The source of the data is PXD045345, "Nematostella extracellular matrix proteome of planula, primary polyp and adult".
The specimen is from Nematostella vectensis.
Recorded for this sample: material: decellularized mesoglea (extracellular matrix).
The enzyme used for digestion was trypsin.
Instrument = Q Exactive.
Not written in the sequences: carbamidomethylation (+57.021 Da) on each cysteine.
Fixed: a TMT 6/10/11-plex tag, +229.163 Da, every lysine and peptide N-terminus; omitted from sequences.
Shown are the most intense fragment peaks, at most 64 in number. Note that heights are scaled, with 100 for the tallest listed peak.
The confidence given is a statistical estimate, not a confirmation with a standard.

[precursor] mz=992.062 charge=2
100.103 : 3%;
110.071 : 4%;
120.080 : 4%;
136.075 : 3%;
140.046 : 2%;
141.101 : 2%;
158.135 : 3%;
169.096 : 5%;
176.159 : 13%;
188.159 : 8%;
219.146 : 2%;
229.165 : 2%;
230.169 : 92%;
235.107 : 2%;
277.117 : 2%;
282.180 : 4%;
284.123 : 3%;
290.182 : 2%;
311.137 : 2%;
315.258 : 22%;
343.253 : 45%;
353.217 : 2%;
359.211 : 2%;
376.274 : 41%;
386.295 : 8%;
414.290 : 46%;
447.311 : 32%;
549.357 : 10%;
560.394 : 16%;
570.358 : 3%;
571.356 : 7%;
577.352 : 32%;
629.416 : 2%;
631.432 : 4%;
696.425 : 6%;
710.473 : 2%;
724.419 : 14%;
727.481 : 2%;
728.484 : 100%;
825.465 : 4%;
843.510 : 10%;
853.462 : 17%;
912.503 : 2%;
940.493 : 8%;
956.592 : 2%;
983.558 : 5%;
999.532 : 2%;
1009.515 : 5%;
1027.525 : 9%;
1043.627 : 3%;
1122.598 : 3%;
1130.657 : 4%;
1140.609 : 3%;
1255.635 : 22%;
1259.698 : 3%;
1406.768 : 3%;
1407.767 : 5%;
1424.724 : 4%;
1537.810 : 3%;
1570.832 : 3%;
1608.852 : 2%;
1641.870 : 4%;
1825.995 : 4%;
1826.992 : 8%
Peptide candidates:
#1 LAYFESSIDPALAK - firm, 99%
Molecular formula: C87[13C]8H149N17[15N]2O26; Intensity explained: 87%; Order not shown by the fragments: none
Fragment matches:
imm(F) 120.08
imm(Y) 136.08
PA-CO internal 141.10
PA internal 169.10
cleaved tag 230.17
AY internal 235.11
FE internal 277.12
PAL internal 282.18
DPA internal 284.12
YF internal 311.14
a1 315.26
b1 343.25
PALA internal 353.22
y1 376.27
a2 386.30
b2 414.29
y2 447.31
a3 549.36
y3 560.39
b3 577.35
y4 631.43
a4 696.43
b4 724.42
y5 728.48
a5 825.47
y6 843.51
b5 853.46
a6 912.50
b6 940.49
y7 956.59
a7 999.53
b7-H2O 1009.52
b7 1027.53
y8 1043.63
b8-H2O 1122.60
y9 1130.66
b8 1140.61
b9 1255.64
y10 1259.70
y11 1406.77